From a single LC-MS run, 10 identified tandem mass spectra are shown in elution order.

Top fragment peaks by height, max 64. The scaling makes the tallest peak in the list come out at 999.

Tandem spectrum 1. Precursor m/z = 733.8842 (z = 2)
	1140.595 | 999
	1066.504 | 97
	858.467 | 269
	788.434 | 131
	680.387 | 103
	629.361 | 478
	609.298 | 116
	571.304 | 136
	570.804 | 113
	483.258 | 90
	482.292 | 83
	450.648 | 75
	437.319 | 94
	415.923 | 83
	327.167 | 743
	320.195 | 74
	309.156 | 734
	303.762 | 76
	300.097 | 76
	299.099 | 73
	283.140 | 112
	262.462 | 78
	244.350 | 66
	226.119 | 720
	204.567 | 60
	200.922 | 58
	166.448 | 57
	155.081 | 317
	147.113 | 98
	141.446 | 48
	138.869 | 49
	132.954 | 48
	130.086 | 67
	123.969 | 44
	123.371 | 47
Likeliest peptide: PGATPGQAGTPSGAAVK
Chance of being right: 0.90
Cleavages seen: 6 of 16
Precursor neutral mass: 1465.754 Da
Interpreted peaks:
130.086	y1-17
147.113	y1
155.081	b2
226.119	b3
283.140	internal PGQ
309.156	b4-18
327.167	b4
483.258	internal PSGAAV
570.804	y13(2+)
571.304	y13(2+) iso1
609.298	b7
629.361	y7
858.467	y10
1140.595	y13

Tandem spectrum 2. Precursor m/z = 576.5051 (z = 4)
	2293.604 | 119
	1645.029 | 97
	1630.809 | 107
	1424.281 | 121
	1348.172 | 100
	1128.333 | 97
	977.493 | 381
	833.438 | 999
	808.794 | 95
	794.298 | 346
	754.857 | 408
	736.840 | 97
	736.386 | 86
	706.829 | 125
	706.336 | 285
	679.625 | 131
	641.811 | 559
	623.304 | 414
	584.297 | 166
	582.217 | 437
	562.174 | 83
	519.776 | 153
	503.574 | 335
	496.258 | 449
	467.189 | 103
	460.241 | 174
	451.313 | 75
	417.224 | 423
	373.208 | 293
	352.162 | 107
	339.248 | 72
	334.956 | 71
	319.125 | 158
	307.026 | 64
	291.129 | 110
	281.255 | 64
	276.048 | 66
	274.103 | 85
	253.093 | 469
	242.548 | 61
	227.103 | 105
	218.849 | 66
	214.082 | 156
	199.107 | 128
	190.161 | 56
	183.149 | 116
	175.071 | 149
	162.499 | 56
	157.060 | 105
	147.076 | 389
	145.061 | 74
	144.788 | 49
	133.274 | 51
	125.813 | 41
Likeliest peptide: DHVDDPDPEDEGDRPQAPAAR via the M+1 peak
Chance of being right: 0.90
Cleavages seen: 9 of 20
Precursor neutral mass: 2301.991 Da (M+1 peak)
Interpreted peaks:
253.093	b2
352.162	b3
467.189	b4
503.574	y14(3+)
519.776	y10(2+)
582.217	b5
584.297	y11(2+)
641.811	y12(2+)
706.336	y13(2+)
754.857	y14(2+)
794.298	b7

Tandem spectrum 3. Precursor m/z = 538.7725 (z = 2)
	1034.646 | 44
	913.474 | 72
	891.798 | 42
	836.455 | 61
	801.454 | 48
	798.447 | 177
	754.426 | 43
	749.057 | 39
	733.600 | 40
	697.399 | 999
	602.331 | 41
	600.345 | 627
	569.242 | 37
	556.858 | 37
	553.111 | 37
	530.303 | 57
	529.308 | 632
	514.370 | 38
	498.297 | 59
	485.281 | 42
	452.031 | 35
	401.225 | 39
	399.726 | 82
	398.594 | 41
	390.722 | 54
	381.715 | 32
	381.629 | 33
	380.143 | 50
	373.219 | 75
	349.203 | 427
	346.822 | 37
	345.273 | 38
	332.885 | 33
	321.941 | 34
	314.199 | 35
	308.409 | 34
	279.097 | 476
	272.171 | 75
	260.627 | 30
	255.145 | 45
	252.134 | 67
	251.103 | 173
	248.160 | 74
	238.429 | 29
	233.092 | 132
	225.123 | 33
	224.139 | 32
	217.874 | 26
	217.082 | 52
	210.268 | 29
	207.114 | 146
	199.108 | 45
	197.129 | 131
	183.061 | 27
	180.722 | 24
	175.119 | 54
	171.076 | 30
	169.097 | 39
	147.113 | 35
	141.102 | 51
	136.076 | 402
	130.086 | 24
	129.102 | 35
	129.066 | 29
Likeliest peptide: YDTPAGVTPR
Chance of being right: 0.99
Cleavages seen: 8 of 9
Precursor neutral mass: 1075.530 Da
Interpreted peaks:
129.066	internal AG
136.076	immonium Y
141.102	internal PA-28
169.097	internal PA
175.119	y1
199.108	internal TP
217.082	internal DT
251.103	a2
255.145	y2-17
272.171	y2
279.097	b2
349.203	y7(2+)
373.219	y3
380.143	b3
390.722	y8-18(2+)
399.726	y8(2+)
529.308	y5
600.345	y6
697.399	y7
798.447	y8
913.474	y9

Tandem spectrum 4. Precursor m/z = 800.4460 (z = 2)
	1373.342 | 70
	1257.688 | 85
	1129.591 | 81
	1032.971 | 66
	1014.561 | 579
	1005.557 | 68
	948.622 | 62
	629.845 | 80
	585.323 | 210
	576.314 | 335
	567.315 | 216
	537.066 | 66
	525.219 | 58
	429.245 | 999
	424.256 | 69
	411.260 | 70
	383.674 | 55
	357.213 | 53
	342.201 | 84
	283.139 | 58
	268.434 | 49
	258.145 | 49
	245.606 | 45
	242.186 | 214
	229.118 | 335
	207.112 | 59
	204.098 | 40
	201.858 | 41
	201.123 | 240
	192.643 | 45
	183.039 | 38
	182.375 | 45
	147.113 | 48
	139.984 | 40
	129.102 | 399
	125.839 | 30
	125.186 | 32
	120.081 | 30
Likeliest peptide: EVIKDPDLIFPGQK via the M+1 peak
Chance of being right: 0.99
Cleavages seen: 7 of 13
Precursor neutral mass: 1598.877 Da (M+1 peak)
Interpreted peaks:
120.081	immonium F
129.102	y1-18
147.113	y1
201.123	a2
229.118	b2
242.186	internal IK
258.145	y2-17
283.139	internal PGQ
342.201	b3
357.213	internal IKD
429.245	y4
567.315	b5-18
576.314	y5
585.323	b5
1005.557	b9-18
1014.561	y9
1129.591	y10
1257.688	y11

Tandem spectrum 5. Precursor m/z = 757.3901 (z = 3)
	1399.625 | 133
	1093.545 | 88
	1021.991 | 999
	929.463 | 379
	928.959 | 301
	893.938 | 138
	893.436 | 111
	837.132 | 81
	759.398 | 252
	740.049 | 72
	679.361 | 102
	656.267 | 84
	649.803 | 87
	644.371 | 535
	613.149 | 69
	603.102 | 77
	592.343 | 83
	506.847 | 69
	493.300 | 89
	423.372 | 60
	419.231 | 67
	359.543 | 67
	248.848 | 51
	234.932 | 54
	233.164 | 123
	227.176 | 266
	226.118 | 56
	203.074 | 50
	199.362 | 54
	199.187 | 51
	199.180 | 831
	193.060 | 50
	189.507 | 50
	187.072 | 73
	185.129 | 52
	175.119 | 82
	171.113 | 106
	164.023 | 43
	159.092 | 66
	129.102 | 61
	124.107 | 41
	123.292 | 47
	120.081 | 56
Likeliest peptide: LLGEANAQDRDDLVDGIEAVR via the M+1 peak
Chance of being right: 0.90
Cleavages seen: 8 of 20
Precursor neutral mass: 2269.148 Da (M+1 peak)
Interpreted peaks:
171.113	internal LG
175.119	y1
187.072	internal GE
199.180	a2
227.176	b2
644.371	y6
649.803	b12(2+)
679.361	y12(2+)
759.398	y7
893.436	y16(2+)
893.938	y16(2+) iso1
928.959	y17(2+)
929.463	y17(2+) iso1
1021.991	y19(2+)

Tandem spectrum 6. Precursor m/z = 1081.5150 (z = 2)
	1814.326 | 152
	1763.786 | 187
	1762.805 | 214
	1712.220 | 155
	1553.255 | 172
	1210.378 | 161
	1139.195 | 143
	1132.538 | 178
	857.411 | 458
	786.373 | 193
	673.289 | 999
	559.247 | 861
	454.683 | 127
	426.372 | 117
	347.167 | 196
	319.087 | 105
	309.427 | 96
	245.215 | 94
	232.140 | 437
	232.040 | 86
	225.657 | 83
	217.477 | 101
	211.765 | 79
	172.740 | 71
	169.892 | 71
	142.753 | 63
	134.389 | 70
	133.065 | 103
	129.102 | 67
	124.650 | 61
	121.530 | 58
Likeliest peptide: EIGVDTGGSNVQFAINPDDGR via the M+1 peak
Chance of being right: 0.90
Cleavages seen: 8 of 20
Precursor neutral mass: 2161.015 Da (M+1 peak)
Interpreted peaks:
232.140	y2
347.167	y3
559.247	y5
673.289	y6
786.373	y7
857.411	y8
1132.538	y10
1762.805	y17

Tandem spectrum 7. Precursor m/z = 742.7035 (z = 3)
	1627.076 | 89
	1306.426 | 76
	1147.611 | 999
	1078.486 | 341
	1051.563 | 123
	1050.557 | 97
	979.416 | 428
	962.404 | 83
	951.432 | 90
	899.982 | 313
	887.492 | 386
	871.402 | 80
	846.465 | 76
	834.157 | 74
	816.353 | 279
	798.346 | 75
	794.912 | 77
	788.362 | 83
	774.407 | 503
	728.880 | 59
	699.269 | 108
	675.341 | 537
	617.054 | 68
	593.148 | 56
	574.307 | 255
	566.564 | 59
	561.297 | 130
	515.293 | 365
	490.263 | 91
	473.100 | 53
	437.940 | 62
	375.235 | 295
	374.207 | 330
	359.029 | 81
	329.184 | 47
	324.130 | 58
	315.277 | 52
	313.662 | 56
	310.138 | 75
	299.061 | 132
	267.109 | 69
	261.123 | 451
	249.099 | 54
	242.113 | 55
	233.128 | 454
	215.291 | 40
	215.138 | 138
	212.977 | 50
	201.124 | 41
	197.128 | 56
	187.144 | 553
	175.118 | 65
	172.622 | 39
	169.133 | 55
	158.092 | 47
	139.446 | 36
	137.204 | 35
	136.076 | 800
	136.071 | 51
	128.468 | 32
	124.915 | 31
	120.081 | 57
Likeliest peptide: EHGYTEVYVPYLVNADSLR via the M+1 peak
Chance of being right: 0.99
Cleavages seen: 13 of 18
Precursor neutral mass: 2225.089 Da (M+1 peak)
Interpreted peaks:
136.076	immonium Y
158.092	y1-17
169.133	internal VP-28
175.118	y1
197.128	internal VP
201.124	internal SL
233.128	internal PY-28
249.099	b2-18
261.123	internal PY
267.109	b2
324.130	b3
374.207	internal PYL
375.235	y3
490.263	y4
561.297	y5
574.307	y10(2+)
675.341	y6
699.269	b6-18
774.407	y7
788.362	a7
798.346	b7-18
816.353	b7
887.492	y8
979.416	b8
1050.557	y9
1051.563	y9 iso1
1078.486	b9
1147.611	y10

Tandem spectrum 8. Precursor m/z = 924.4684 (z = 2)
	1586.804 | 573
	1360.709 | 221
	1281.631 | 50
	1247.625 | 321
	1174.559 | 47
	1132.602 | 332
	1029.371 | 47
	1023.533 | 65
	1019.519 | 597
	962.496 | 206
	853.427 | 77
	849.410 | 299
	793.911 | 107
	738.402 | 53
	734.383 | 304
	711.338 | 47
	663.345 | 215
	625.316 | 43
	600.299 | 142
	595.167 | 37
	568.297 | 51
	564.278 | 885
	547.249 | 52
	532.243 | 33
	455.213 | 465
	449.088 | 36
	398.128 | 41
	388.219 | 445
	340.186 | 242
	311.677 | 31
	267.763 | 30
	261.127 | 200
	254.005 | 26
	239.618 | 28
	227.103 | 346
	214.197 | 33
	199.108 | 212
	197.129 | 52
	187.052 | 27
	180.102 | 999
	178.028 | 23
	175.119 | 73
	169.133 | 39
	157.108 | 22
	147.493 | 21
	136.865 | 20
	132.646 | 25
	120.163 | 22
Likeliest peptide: LM(+15.99)PELDLGLDAVPYER via the M+1 peak
Chance of being right: 0.99
Cleavages seen: 11 of 15
Precursor neutral mass: 1846.922 Da (M+1 peak)
Interpreted peaks:
157.108	y1-18
175.119	y1
197.129	b2-64
199.108	internal PE-28
227.103	internal PE
261.127	b2
340.186	internal PEL
455.213	internal PELD
547.249	y4-17
564.278	y4
568.297	internal PELDL
625.316	internal PELDLG
663.345	y5
734.383	y6
793.911	y14(2+)
849.410	y7
962.496	y8
1019.519	y9
1132.602	y10
1247.625	y11
1360.709	y12
1586.804	y14

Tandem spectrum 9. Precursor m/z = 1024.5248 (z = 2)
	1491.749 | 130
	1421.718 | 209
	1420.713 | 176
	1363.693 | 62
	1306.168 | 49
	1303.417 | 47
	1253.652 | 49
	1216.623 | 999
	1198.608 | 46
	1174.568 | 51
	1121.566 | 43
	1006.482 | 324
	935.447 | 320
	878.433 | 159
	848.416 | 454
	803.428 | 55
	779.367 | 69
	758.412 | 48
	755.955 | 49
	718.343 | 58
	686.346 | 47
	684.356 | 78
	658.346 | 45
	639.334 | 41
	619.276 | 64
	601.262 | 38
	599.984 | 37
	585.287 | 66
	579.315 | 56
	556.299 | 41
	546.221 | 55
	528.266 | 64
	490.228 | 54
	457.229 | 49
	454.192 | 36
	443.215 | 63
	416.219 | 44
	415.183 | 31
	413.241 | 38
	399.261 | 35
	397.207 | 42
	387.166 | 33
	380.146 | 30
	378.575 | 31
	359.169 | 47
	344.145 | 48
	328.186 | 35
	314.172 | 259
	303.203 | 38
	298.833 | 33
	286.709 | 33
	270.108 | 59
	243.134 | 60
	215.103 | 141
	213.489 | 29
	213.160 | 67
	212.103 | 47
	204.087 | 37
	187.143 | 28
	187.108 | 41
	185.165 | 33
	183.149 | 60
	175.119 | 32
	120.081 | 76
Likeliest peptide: VDVIEAGFPIASPGDFEGVK via the M+1 peak
Chance of being right: 0.98
Cleavages seen: 11 of 19
Precursor neutral mass: 2047.035 Da (M+1 peak)
Interpreted peaks:
120.081	immonium F
185.165	internal VI-28
187.108	a2
213.160	internal VI
215.103	b2
243.134	internal IE
270.108	internal PGD
303.203	y3
314.172	b3
328.186	internal DVI
413.241	internal VIEA
457.229	internal DVIE
546.221	internal PGDFE
556.299	b5
579.315	y5
684.356	b7
848.416	y8
935.447	y9
1006.482	y10
1198.608	y12-18
1216.623	y12
1363.693	y13
1420.713	y14
1421.718	y14 iso1
1491.749	y15

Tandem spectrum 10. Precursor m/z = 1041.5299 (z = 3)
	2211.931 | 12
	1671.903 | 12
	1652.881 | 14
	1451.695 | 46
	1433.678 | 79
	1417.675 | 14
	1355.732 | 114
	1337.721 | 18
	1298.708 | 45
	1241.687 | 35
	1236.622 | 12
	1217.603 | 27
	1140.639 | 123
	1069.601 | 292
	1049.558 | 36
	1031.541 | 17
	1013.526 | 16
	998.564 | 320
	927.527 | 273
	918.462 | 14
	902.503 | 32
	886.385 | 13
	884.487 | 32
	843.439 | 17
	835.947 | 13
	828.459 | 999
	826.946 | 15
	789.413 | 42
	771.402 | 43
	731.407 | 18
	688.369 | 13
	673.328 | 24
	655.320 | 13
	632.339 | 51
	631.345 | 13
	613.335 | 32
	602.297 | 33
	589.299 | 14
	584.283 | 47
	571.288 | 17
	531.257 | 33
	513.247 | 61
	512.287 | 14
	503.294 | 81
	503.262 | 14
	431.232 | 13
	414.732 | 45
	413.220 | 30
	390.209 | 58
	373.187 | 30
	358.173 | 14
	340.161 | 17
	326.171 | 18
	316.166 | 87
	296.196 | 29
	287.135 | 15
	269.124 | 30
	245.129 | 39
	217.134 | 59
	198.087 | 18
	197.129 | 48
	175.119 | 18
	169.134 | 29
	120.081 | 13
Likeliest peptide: LTVSFTGTLEGESEPFAGGTAAAVPVEIGSAR via the M+1 peak
Chance of being right: 0.90
Cleavages seen: 15 of 31
Precursor neutral mass: 3121.568 Da (M+1 peak)
Interpreted peaks:
120.081	immonium F
175.119	y1
197.129	b2-18
217.134	internal PF-28
245.129	internal PF
287.135	internal AGGT
296.196	b3-18
316.166	internal PFA
326.171	internal PVE
373.187	y4-17
390.209	y4
414.732	y8(2+)
503.294	y5
531.257	internal PFAGGT
631.345	b6-18
632.339	y6
688.369	b7-18
731.407	y7
789.413	b8-18
826.946	y18-18(2+)
828.459	y8
835.947	y18(2+)
902.503	b9-18
927.527	y9
998.564	y10
1031.541	b10-18
1049.558	b10
1069.601	y11
1140.639	y12
1217.603	b12-18
1241.687	y13
1298.708	y14
1337.721	y15-18
1355.732	y15
1433.678	b14-18
1451.695	b14
1652.881	y18-18

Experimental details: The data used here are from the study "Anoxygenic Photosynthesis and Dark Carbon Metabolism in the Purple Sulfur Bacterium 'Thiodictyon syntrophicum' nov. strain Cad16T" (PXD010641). Organism(s): Candidatus Thiodictyon syntrophicum str. Cad16. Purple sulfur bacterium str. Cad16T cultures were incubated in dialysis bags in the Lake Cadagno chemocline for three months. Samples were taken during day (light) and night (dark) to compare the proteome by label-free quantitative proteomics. Experimental condition: strain: Cad16T; genome: GCA_002813775.1; material: cells from in situ dialysis bag culture; medium: autotrophic Pfennig's medium II; setting: Lake Cadagno chemocline, in situ. Peptides were generated by digestion with trypsin. Note that the data were acquired on Q Exactive with HCD fragmentation.